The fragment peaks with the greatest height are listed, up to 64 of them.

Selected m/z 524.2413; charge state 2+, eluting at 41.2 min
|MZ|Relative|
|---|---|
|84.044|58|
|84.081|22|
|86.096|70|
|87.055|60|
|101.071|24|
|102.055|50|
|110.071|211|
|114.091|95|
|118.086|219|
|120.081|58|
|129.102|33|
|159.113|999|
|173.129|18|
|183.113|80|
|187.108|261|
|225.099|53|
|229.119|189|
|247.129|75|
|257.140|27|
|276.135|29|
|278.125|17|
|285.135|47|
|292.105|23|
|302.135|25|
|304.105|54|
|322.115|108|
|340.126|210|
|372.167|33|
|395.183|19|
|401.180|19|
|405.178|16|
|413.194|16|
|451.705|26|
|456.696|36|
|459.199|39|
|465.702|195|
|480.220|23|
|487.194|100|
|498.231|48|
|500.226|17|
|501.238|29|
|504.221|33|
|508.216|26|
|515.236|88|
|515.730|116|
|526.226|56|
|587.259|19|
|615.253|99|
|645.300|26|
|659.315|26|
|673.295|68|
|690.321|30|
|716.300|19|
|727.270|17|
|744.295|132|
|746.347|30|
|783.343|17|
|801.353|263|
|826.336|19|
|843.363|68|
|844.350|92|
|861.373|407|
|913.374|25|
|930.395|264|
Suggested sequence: SVDSHFQEV
Confidence in the match: very strong, 99%
PTMs: none
Chemical formula: C45H66N12O17
Matched intensity: 83%
Backbone bonds with an ion: 7 of 8
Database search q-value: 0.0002
Protein's organism: Homo sapiens
Precursor neutral mass: 1046.468 Da
Residues whose order the peaks leave open: S1-V2
Fragment ions: imm(E-H2O) at 84.044 | imm(Q) at 101.071 | imm(E) at 102.055 | imm(H) at 110.071 | y1 at 118.086 | imm(F) at 120.081 | a2 at 159.113 | b2 at 187.108 | internal SH at 225.099 | y2-H2O at 229.119 | y2 at 247.129 | internal HF-CO at 257.140 | internal FQ at 276.135 | internal HF at 285.135 | b3 at 302.135 | internal DSH-H2O at 322.115 | internal DSH at 340.126 | internal SHF at 372.167 | b7++ at 401.180 | internal FQE at 405.178 | internal HFQ at 413.194 | b8-H2O++ at 456.696 | b8++ at 465.702 | internal DSHF at 487.194 | a5 at 498.231 | internal SHFQ at 500.226 | b5-H2O at 508.216 | precursor-H2O++ at 515.236 | precursor-NH3++ at 515.730 | b5 at 526.226 | a6 at 645.300 | y5 at 659.315 | b6 at 673.295 | y6 at 746.347 | b7-H2O at 783.343 | b7 at 801.353 | y7-H2O at 843.363 | y7-NH3 at 844.350 | y7 at 861.373 | b8-NH3 at 913.374 | b8 at 930.395

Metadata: The sample originates from Homo sapiens. Recorded for this sample: run type: fraction series; strain: SK-N-MC expressing HLA-A*02:01; material: cells; health: Ewing sarcoma; treatment: interferon gamma; dose: 100 IU/mL; time: 24 h; extract: HLA class I peptides (bb7.2 immunoprecipitation); fraction: 4. Measurement was carried out with no protease digestion. Precursors were fragmented using HCD; instrument: Orbitrap Fusion.